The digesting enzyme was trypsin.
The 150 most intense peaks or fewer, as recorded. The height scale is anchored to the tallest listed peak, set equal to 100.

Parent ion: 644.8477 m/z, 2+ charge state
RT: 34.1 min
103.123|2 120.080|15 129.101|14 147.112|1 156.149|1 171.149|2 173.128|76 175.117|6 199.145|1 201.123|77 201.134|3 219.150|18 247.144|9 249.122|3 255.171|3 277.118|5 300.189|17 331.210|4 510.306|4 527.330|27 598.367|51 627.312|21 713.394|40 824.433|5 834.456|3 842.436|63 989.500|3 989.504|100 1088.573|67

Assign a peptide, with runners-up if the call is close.
TVVFEDAPVGVR
Posterior probability: 99%
Not ruled out: n/a

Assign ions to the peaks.
175.12 → y1
331.21 → y3
527.33 → y5
598.37 → y6
713.39 → y7
842.44 → y8
989.50 → y9
1088.57 → y10
201.12 → b2
300.19 → b3
510.31 → y5-NH3
824.43 → y8-H2O
173.13 → a2
171.15 → int VV-CO
199.15 → int VV
219.15 → int VF-CO
247.14 → int VF
249.12 → int FE-CO
277.12 → int FE
120.08 → Imm-F

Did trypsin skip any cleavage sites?
Missed sites: 0.

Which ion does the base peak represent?
That's y9 at m/z 989.504, in other words the last 9 residues (FEDAPVGVR), charge 1+.

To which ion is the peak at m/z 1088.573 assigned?
The ion y10 gives the peak at m/z 1088.573; it corresponds to the last 10 residues (VFEDAPVGVR), charge 1+.

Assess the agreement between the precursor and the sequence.
Computed m/z 644.8484, giving -1.1 ppm error.